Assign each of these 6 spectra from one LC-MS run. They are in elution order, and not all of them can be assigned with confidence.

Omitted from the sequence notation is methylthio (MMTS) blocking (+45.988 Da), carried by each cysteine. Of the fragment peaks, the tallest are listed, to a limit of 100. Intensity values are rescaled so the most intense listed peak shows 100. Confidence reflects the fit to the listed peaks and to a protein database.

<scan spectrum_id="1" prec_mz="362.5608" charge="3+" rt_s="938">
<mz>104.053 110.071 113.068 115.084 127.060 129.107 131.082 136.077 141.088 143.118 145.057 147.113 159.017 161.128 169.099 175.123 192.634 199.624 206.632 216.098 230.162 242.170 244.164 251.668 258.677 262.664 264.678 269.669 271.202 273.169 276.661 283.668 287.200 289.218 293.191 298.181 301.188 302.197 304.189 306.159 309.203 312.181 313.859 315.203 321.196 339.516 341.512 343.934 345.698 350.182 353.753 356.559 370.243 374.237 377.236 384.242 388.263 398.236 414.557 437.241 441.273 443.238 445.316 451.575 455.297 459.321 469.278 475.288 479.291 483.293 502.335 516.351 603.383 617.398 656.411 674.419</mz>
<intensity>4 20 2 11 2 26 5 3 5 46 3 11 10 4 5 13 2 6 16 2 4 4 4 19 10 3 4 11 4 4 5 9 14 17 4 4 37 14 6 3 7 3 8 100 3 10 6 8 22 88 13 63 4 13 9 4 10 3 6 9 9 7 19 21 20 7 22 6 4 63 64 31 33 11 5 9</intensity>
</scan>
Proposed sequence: none found
Neutral mass: 1084.661 Da

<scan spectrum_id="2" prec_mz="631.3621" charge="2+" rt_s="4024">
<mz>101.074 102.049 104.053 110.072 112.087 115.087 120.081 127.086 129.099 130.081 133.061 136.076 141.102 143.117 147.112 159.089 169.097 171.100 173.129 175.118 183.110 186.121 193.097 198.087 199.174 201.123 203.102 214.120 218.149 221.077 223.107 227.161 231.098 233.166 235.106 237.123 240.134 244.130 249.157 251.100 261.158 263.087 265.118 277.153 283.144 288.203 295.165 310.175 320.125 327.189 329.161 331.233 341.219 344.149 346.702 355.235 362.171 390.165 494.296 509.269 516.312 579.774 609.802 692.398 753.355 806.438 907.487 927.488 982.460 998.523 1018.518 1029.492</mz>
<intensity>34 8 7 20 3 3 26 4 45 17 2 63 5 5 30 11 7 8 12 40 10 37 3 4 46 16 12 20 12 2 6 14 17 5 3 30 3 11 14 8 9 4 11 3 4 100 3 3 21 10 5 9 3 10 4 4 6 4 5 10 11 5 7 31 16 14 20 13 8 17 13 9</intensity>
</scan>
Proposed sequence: no peptide assigned
Neutral mass: 1260.710 Da

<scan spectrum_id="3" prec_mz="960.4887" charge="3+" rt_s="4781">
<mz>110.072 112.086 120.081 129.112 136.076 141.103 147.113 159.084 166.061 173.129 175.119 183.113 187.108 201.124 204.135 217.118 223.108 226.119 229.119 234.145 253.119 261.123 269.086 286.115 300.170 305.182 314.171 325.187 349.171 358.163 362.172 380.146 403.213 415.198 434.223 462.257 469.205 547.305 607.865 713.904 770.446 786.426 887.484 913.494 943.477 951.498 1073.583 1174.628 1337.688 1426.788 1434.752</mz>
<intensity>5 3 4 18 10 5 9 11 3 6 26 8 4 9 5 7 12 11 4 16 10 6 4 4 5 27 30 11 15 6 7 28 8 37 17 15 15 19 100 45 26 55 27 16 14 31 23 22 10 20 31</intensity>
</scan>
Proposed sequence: unassigned
Neutral mass: 2878.444 Da

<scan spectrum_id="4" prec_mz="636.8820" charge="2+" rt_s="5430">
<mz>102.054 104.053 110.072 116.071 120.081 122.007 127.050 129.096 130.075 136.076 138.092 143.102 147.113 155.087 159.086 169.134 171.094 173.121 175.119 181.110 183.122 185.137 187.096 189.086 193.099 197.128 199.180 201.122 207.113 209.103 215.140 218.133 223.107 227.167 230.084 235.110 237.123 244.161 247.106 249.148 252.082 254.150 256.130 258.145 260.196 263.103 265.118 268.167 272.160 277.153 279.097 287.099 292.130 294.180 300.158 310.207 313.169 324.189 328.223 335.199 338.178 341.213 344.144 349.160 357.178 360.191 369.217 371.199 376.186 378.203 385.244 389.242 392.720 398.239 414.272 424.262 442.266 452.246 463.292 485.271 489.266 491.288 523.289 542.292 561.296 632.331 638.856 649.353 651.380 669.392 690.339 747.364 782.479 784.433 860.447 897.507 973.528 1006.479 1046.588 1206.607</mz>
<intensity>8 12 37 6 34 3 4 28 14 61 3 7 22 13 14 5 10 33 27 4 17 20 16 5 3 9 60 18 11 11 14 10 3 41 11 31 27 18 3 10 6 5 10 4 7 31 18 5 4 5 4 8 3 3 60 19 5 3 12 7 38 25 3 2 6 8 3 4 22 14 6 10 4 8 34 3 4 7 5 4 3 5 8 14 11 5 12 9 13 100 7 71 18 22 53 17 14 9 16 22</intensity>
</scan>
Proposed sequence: LLTYLPGTPVAK (0.70)
Neutral mass: 1271.749 Da
Ions assigned:
136.076 Y immonium
147.113 y1
199.180 a2
201.122 y2-NH3
256.130 internal PGT
268.167 internal LPG
328.223 b3
335.199 y7 2+
360.191 internal LTY-H2O
378.203 internal LTY
414.272 y4
463.292 a4
491.288 b4
523.289 internal PGTPVA
651.380 y7-H2O
669.392 y7
782.479 y8
1046.588 y10

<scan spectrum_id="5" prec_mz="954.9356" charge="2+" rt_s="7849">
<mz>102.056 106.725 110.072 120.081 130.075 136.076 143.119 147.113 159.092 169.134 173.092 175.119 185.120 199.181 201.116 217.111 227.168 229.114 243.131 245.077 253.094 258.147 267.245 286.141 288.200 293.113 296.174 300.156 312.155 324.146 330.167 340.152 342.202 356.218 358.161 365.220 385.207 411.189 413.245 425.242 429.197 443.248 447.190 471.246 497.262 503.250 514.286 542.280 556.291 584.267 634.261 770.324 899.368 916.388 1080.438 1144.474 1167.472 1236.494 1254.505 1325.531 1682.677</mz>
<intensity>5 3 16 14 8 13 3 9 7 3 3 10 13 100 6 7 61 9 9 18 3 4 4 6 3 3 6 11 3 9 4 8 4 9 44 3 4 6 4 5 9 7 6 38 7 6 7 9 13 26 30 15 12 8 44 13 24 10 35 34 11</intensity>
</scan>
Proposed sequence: LEDLIMNNENANKNCK (0.55)
Neutral mass: 1907.857 Da
Ions assigned:
102.056 E immonium
147.113 y1
243.131 b2
330.167 a3
340.152 b3-H2O
342.202 internal DLI
358.161 b3
443.248 a4
471.246 b4
1080.438 y9
1325.531 y11

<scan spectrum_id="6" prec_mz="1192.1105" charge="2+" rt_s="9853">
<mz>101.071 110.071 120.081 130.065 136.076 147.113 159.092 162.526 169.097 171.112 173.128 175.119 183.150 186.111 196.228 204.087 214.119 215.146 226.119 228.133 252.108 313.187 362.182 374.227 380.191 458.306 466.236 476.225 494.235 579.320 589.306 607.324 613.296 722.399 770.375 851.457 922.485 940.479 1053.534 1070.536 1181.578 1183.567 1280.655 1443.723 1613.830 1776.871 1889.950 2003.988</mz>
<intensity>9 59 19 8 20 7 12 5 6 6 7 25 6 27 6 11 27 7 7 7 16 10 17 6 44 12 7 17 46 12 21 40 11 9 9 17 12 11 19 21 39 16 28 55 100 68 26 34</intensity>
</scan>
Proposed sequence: not identified
Neutral mass: 2382.206 Da

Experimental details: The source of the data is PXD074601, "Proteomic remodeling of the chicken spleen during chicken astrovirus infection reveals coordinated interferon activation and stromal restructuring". This one is from Gallus gallus. Experimental condition: strain: specific-pathogen-free White Leghorn; material: spleen; time: 4 days post-infection. For digestion, trypsin was used. Spectrometer: Q Exactive.